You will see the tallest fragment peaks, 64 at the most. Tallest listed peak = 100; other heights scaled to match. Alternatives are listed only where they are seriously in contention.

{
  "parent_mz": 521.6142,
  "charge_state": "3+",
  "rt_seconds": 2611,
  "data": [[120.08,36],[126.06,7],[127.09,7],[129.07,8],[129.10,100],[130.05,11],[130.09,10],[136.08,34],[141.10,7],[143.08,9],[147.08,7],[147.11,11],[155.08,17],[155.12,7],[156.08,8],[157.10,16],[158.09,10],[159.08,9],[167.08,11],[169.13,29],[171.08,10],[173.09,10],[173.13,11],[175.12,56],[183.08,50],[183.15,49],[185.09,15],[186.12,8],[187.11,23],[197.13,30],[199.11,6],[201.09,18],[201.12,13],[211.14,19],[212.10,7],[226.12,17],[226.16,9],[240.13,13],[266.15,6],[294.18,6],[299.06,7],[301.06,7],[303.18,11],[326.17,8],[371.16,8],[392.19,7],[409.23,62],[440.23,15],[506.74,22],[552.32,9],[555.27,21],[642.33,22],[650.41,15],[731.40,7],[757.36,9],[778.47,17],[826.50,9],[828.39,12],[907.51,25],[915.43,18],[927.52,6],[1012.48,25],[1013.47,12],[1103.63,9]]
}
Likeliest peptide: (ac)-SAATSPVEQKLPHR
Certainty: 99%
Modifications: acetylation on the N-terminus
Elemental formula: C67H111N21O22
Theoretical neutral mass: 1561.8213 Da
Intensity explained: 28%
Bond coverage: 8 of 13
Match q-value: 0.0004
Residues whose order the peaks leave open: A3-S5, P6-V7, K10-L11, P12-H13
Ions assigned: 130.05 = b1, 158.09 = y1-17, 173.09 = a2, 175.12 = y1, 183.08 = b2-18, 201.09 = b2, 326.17 = PVE internal, 409.23 = y3, 552.32 = y9(2+), 650.41 = y5, 778.47 = y6, 907.51 = y7, 1103.63 = y9

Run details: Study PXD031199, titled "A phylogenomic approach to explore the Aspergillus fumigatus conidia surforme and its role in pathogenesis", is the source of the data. Experimental condition: material: conidial surface peptides (trypsin shaving); medium: potato dextrose agar. The sample was digested using trypsin. The data come from Q Exactive HF.